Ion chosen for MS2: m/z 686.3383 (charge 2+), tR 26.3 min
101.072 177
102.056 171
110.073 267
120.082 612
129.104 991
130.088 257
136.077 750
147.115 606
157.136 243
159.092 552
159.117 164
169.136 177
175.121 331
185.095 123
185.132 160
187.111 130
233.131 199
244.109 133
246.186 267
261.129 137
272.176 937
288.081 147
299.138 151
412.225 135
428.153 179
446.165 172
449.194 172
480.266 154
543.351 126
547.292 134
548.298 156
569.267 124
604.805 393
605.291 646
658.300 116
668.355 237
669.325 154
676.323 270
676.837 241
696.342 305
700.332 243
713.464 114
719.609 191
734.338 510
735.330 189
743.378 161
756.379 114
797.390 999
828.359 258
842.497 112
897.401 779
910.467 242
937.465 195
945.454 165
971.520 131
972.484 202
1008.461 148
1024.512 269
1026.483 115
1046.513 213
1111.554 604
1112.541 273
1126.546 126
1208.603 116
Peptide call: YPSNITSETGFR (prob. 0.99)
PTMs: none
Chemical formula: C60H90N16O21
Calculated monoisotopic mass: 1370.6466 Da
Explained intensity: 31%
Cleavages seen: 8 of 11
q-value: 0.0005
From protein: Transmembrane protein 192 (TMEM192, Q8IY95)
Location: 215-226
Peptide ends: one end was not made by the enzyme
Residues whose order the peaks leave open: S7-E8, T9-F11
Peak labels:
ion	m/z
y1	175.121
y4	480.266
y6	696.342
y7	797.390
y8	910.467
y9	1024.512
y10	1111.554
y11	1208.603
y11 2+	604.805
b2	261.129
a2	233.131
int. PSN	299.138
int. PSNI	412.225
Imm-E	102.056
Imm-F	120.082
Imm-Y	136.077

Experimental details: Sample source (organism): Homo sapiens. The sample: strain: HK-2; material: cells. The protease here was trypsin. Setup: Q Exactive, HCD.